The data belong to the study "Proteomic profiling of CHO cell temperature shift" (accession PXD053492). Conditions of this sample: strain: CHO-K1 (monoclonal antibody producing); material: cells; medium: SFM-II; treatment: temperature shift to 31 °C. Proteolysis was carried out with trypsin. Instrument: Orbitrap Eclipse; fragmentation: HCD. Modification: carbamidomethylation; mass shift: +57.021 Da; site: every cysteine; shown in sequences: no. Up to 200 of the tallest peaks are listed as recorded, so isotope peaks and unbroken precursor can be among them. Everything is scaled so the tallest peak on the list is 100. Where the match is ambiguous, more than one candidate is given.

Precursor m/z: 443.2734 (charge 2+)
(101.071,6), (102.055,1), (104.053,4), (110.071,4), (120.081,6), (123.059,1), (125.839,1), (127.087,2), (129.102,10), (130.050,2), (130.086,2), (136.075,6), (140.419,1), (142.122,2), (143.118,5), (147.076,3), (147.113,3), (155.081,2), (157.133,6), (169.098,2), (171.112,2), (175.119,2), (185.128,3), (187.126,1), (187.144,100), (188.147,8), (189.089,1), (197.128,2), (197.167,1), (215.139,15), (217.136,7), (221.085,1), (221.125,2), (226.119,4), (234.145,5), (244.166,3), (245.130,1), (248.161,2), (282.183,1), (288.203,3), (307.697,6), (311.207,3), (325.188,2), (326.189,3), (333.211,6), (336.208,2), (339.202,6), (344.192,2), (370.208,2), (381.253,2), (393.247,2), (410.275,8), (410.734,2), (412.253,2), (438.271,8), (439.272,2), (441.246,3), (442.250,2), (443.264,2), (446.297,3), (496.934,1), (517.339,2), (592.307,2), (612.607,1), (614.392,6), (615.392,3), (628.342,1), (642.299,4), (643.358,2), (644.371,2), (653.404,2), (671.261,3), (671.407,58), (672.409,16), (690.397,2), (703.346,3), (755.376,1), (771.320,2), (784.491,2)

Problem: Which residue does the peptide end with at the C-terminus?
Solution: K (lysine).

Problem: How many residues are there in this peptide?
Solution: Length: 9 residues.

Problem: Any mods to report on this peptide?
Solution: No, none to report.

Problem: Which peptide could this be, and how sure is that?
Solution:
1. TIGPALVSK, 0.99

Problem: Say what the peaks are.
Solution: 127.09 is int. GP-28, 129.10 is y1-18, 130.09 is y1-17, 143.12 is int. IG-28, 147.11 is y1, 155.08 is int. GP, 157.13 is int. AL-28, 169.10 is int. PA, 171.11 is int. IG, 185.13 is int. AL, 187.14 is a2, 188.15 is a2 M+1, 197.13 is b2-18, 215.14 is b2, 226.12 is int. GPA, 234.15 is y2, 244.17 is a3, 282.18 is int. PAL, 307.70 is y6^2+, 333.21 is y3, 336.21 is y7^2+, 339.20 is int. IGPA, 446.30 is y4, 517.34 is y5, 614.39 is y6, 615.39 is y6 M+1, 653.40 is y7-18, 671.41 is y7, 672.41 is y7 M+1, 784.49 is y8

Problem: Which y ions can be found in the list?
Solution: y1, y2, y3, y4, y5, y6, y7 and y8.